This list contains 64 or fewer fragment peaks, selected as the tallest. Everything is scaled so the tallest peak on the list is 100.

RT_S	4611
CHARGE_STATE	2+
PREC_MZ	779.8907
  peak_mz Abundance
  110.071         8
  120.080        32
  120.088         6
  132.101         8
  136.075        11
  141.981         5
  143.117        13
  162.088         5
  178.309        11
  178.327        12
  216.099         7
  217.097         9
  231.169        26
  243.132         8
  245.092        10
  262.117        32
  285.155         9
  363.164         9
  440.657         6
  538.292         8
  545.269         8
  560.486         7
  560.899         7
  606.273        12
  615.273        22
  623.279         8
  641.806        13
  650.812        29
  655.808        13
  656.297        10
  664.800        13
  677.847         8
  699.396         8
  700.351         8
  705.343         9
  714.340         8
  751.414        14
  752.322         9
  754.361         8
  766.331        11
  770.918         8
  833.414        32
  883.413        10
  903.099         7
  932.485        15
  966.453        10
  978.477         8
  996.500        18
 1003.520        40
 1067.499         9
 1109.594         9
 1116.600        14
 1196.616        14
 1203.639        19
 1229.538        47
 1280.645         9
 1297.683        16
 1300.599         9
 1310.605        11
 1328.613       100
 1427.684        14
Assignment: FNTSLLEGHDDVVL (high)
Modifications: none
Molecular formula: C69H107N17O24
Monoisotopic mass: 1557.7675 Da
Precursor error: -0.4 ppm
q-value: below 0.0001
Measured neutral mass: 1557.767 Da
Cleavage: one end was not made by the enzyme
Residues whose order the peaks leave open: F1-N2, G8-D11
Matched peaks: 110.071 -> imm. H, 120.080 -> imm. F, 132.101 -> y1, 216.099 -> internal NT, 231.169 -> y2, 243.132 -> internal LE, 245.092 -> b2-NH3, 262.117 -> b2, 363.164 -> b3, 545.269 -> b5-H2O, 606.273 -> b11-H2O^2, 615.273 -> b11^2, 655.808 -> b12-H2O^2, 656.297 -> b12-NH3^2, 664.800 -> b12^2, 705.343 -> b13-H2O^2, 714.340 -> b13^2, 754.361 -> y7, 883.413 -> y8, 978.477 -> y9-H2O, 996.500 -> y9, 1109.594 -> y10, 1196.616 -> y11, 1229.538 -> b11, 1297.683 -> y12, 1310.605 -> b12-H2O, 1328.613 -> b12, 1427.684 -> b13

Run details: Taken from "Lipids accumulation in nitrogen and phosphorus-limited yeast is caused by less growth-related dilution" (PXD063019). Species listed for the study: Yarrowia lipolytica and Rhodotorula toruloides. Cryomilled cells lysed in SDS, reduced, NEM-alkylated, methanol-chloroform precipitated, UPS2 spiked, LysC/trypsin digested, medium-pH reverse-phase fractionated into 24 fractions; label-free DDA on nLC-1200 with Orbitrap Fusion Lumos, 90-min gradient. Experimental condition: strain: IFO0880; material: cells; method: label-free data-dependent acquisition, Orbitrap Fusion Lumos. The sample was digested using trypsin. These are HCD spectra.